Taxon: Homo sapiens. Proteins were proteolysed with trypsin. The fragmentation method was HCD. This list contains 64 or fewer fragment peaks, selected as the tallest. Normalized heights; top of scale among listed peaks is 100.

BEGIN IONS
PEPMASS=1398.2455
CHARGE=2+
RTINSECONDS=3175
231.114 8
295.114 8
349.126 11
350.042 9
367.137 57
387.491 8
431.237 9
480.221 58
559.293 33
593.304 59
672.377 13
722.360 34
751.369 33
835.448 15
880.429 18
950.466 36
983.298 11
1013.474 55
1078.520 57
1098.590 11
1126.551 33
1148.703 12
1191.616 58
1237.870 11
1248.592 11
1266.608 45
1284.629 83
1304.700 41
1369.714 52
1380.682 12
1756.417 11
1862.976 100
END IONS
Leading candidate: [+42.0106]-KYREWKVMNTLLIQDIYQQQR, very likely
Chemical formula: C126H199N35O35S
Theoretical neutral mass: 2794.4589 Da
Explained intensity: 38%
Order not fixed by the main ion series: K1-K6, V7-L11, Q19-R21
Assigned peaks: y3 = 431.237, y4 = 559.293, y5 = 722.360, y6 = 835.448, y7 = 950.466, y8 = 1078.520, y9 = 1191.616, y10 = 1304.700, y15 = 1862.976